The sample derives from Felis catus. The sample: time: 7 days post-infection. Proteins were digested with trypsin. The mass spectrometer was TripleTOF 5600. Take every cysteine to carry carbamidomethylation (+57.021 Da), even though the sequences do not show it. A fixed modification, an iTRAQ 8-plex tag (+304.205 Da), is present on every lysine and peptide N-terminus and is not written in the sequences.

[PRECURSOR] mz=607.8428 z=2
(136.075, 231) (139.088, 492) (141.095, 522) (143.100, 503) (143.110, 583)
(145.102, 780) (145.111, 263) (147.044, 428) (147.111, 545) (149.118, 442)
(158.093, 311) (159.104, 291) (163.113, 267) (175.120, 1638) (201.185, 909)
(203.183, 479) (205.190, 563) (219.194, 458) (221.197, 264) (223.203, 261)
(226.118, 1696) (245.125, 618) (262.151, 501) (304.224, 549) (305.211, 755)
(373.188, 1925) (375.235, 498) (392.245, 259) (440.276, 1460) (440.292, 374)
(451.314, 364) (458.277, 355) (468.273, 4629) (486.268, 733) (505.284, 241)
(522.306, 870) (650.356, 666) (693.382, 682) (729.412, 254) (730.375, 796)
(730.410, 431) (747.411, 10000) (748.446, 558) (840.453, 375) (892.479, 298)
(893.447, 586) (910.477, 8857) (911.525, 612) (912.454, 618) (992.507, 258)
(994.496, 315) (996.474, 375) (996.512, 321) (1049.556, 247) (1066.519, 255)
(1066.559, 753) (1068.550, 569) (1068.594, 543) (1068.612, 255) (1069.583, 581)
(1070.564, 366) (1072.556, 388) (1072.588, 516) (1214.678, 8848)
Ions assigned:
175.120,y1
262.151,y2
375.235,y3
522.306,y4
650.356,y5
747.411,y6
468.273,b1
693.382,b3
840.453,b4
158.093,y1-NH3
245.125,y2-NH3
505.284,y4-NH3
729.412,y6-H2O
730.375,y6-NH3
440.276,a1
1214.678,p
373.188,PQF internal
486.268,PQFI internal
136.075,immonium Y
305.211,intact tag
Leading candidate: YPQFISR
Reliability: high
Formula: C50[13C]7H87N14[15N]O14; Calculated monoisotopic mass: 1213.6762 Da; Error: -4.2 ppm; Share of listed intensity explained: 55%; Protein match: 4-aminobutyrate aminotransferase, mitochondrial (ABAT, A0ABI7WPM3); Protein positions: 426-432; Taxon: Felis catus; Observed mass: 1213.671 Da; Order not shown by the fragments: none